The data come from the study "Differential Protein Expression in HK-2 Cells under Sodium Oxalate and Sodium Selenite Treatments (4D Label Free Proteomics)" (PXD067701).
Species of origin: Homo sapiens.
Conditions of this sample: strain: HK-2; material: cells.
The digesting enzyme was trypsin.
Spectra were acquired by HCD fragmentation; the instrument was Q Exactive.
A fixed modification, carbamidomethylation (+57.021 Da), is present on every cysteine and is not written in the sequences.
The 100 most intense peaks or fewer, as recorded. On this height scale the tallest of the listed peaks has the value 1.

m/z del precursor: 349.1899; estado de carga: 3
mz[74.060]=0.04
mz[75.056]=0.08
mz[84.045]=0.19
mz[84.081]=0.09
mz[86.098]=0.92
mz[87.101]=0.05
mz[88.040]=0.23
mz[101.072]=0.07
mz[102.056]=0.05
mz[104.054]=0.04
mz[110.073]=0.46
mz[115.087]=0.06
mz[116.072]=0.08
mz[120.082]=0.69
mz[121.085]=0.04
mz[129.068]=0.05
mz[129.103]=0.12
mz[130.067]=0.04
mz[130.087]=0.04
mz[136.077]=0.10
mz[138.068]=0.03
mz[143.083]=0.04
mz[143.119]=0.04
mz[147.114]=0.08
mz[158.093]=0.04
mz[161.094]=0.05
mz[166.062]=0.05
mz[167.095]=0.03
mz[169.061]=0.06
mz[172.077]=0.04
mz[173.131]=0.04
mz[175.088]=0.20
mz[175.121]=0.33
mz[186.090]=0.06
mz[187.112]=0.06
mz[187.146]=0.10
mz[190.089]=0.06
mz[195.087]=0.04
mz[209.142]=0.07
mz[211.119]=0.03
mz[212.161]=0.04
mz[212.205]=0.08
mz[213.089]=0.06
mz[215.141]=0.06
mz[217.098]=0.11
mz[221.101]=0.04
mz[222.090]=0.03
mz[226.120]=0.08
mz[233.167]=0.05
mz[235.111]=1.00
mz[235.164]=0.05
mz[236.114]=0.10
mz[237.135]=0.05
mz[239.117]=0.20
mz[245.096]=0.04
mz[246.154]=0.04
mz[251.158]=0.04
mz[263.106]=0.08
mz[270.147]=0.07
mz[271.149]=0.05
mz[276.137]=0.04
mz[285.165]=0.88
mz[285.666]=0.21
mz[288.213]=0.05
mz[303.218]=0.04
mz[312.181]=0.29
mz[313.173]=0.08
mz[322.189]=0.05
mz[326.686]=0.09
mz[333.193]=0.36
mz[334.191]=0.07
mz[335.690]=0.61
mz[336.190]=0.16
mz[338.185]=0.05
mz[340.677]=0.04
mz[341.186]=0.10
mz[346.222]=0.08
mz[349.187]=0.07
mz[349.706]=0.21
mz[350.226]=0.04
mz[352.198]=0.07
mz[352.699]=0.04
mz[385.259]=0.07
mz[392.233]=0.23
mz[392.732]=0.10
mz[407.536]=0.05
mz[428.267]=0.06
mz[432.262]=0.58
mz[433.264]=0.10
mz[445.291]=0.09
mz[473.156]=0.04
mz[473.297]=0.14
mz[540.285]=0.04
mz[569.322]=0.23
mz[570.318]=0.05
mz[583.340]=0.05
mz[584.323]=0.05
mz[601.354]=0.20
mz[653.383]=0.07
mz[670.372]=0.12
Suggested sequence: DFLTHVSAR
Match probability: 0.99
Mods: none
Precursor mass error: +12.1 ppm
Share of listed intensity explained: 62%
Bond coverage: 6 of 8
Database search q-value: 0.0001
Protein: Phosphoribosylformylglycinamidine synthase (PFAS, O15067)
Neutral mass: 1044.548 Da
Residues the ladder does not order: D1-F2, S7-A8
Peak identities: 74.06 (imm(T)), 86.10 (imm(L/I)), 87.10 (imm(L/I) 13C), 88.04 (a1), 110.07 (imm(H)), 120.08 (imm(F)), 121.09 (imm(F) 13C), 158.09 (y1-NH3), 175.12 (y1), 187.11 (int. VS), 187.15 (int. LT-CO), 215.14 (int. LT), 235.11 (a2), 236.11 (a2 13C), 239.12 (int. TH), 245.10 (b2-H2O), 263.11 (b2), 285.17 (y5^2), 285.67 (y5^2 13C), 326.69 (y6-H2O^2), 333.19 (y3), 335.69 (y6^2), 336.19 (y6^2 13C), 338.19 (int. THV), 392.23 (y7^2), 392.73 (y7^2 13C), 432.26 (y4), 433.26 (y4 13C), 569.32 (y5), 670.37 (y6)